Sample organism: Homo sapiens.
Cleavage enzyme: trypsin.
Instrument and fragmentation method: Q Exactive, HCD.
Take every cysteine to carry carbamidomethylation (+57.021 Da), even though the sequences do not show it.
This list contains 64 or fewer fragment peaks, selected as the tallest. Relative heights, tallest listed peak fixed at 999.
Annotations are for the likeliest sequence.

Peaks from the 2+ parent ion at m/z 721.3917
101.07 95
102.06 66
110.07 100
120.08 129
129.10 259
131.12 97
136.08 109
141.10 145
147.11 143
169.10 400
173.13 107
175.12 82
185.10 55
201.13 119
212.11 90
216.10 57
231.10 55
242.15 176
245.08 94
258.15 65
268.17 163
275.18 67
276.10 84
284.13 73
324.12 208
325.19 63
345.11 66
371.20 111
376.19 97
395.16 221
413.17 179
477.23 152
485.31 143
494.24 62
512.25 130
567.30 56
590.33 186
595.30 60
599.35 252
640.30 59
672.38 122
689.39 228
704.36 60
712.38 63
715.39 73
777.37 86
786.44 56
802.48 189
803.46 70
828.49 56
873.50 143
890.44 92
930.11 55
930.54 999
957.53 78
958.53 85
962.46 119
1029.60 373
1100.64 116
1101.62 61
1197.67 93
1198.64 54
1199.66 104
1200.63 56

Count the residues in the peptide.
The peptide has 15 residues.

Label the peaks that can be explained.
930.54 is y10 | 169.10 is internal PA | 1029.60 is y11 | 129.10 is y1-18 | 599.35 is y13^2 | 689.39 is y7 | 395.16 is b4-18 | 324.12 is b3-18 | 802.48 is y8 | 590.33 is y6 | 413.17 is b4 | 242.15 is internal GAI | 268.17 is internal PAV | 477.23 is y5 | 141.10 is internal PA-28 | 147.11 is y1 | 873.50 is y9 | 512.25 is b5 | 1100.64 is y12 | 376.19 is y4 | 245.08 is b2 | 284.13 is internal DPA | 102.06 is a1 | 712.38 is p-18^2 | 494.24 is b5-18 | 640.30 is b7 | 216.10 is internal TGG

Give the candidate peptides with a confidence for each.
EDPAVGAIVLTGGDK 99%

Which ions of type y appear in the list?
y1, y4, y5, y6, y7, y8, y9, y10, y11, y12 and y13.